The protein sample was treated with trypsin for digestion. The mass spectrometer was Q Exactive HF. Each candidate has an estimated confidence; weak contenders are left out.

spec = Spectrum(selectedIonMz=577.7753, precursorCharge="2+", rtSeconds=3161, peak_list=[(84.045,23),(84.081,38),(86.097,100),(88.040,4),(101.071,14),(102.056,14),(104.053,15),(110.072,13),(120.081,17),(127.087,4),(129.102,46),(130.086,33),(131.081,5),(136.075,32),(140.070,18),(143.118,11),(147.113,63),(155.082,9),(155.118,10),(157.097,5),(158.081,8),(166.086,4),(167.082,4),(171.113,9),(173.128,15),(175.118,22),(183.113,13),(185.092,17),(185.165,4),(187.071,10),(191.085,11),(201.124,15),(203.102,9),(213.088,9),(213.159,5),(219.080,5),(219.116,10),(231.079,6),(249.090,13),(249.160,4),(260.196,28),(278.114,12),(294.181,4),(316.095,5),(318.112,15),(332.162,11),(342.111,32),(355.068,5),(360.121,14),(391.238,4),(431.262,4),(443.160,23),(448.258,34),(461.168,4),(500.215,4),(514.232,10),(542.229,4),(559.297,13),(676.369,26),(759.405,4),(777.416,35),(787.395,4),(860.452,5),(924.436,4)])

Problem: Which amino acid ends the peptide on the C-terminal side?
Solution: It is lysine (K).

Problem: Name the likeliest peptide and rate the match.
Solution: ETM(ox)TVEGMIK
How sure: very high, 99%

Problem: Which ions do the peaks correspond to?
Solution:
147.11,y1
260.20,y2
391.24,y3
448.26,y4
676.37,y6
777.42,y7
129.10,y1-H2O
130.09,y1-NH3
759.41,y7-H2O
860.45,y8-CH4SO
213.09,b2-H2O
360.12,b3-H2O
461.17,b4-H2O
102.06,a1
203.10,a2
173.13,internal-TV-CO
183.11,internal-TV-H2O
187.07,internal-EG
201.12,internal-TV
231.08,internal-TM(ox)-H2O
249.09,internal-TM(ox)
318.11,internal-EGM
84.05,Imm-E-H2O
84.08,Imm-K-NH3
86.10,Imm-L/I
104.05,Imm-M

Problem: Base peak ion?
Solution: mz=86.097; ion=Imm-L/I; description=the immonium ion of leucine or isoleucine

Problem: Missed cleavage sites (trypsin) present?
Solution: The peptide contains none.